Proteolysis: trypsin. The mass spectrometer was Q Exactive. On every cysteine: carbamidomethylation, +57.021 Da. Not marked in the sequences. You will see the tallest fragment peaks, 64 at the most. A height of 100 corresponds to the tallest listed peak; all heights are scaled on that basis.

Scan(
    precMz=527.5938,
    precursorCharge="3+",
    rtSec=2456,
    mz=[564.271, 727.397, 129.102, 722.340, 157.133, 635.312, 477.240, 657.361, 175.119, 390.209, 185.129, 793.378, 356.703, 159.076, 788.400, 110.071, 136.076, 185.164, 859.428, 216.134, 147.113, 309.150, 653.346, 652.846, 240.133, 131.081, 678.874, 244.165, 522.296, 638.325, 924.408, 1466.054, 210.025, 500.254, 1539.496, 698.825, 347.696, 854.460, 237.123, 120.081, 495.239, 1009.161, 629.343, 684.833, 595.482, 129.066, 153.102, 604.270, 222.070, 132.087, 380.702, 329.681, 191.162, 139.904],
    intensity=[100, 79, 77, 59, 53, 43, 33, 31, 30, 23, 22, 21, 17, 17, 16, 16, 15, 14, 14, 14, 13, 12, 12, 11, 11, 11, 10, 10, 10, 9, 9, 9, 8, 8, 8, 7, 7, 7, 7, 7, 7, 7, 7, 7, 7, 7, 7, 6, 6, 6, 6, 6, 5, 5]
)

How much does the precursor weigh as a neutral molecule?
Using (m/z − 1.00728) × 3, the mass is 1579.760 Da.

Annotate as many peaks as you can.
- 131.081: internal-AS-CO
- 157.133: a2+
- 159.076: internal-AS
- 175.119: y1+
- 185.129: b2+
- 216.134: internal-SK
- 244.165: a3+
- 309.150: y6-H2O++
- 390.209: y3+
- 477.240: y4+
- 500.254: b10-H2O++
- 564.271: y5+
- 635.312: y6+
- 657.361: b6+
- 698.825: y13++
- 722.340: y7+
- 788.400: b7+
- 793.378: y8+
- 859.428: b8+
- 924.408: y9+

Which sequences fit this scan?
ALSKQEMASASSSQR
Confidence: confident, 99%
Other possibilities: -

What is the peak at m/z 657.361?
Peak at m/z 657.361, assigned b6+: the first 6 residues (ALSKQE), charge 1+.

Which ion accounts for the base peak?
The ion observed at m/z 564.271 is y5+. It represents the last 5 residues (SSSQR), charge 1+.

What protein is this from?
Heterogeneous nuclear ribonucleoprotein A1 (HNRNPA1, P09651, Homo sapiens), residues 180 to 194; number of other genes with the same peptide: 3.

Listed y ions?
y1, y3, y4, y5, y6, y7, y8, y9 and y13.